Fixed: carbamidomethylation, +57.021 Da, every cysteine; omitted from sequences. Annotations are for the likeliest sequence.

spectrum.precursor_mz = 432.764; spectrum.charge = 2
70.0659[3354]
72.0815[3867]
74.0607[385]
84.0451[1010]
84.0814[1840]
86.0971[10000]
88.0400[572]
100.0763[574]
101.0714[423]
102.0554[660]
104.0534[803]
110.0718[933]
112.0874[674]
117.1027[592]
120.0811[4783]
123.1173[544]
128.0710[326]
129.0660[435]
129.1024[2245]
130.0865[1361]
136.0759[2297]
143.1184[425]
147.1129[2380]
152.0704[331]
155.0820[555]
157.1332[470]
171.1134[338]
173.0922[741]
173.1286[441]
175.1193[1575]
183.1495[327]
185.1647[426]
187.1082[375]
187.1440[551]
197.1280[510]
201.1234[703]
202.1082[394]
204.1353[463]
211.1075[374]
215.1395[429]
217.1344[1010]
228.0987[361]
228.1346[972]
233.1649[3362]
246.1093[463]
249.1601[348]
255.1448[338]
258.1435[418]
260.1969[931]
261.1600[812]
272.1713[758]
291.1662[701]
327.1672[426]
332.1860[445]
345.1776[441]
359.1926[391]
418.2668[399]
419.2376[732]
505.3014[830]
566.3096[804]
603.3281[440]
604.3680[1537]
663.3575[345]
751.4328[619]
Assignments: y(1) +K at 147.1129; y(2) +L at 260.1969; y(4) +SA at 418.2668; y(5) +S at 505.3014; y(6) +V at 604.3680; y(7) +F at 751.4328; b(2) +LF at 261.1600; y(1)-H2O at 129.1024; y(1)-NH3 at 130.0865; y(4)-NH3++ at 201.1234; a(2) at 233.1649; internal VS at 187.1082; internal SSA-H2O at 228.0987; internal SSA at 246.1093; internal VSSA at 345.1776; internal SSAL at 359.1926; imm(V) at 72.0815; imm(K-NH3) at 84.0814; imm(L/I) at 86.0971; imm(F) at 120.0811
Hits: {"LFVSSALK": "confident"}
Elemental formula: C41H69N9O11
Calculated monoisotopic mass: 863.5117 Da
Intensity explained: 56%
Backbone bonds with an ion: 6 of 7
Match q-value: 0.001
Order taken from the database: S5-A6

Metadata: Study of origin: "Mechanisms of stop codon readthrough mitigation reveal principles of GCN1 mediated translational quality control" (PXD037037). The study covers Caenorhabditis elegans and Homo sapiens. The digestion used trypsin. Fragmentation was carried out by HCD, with Q Exactive HF as the instrument.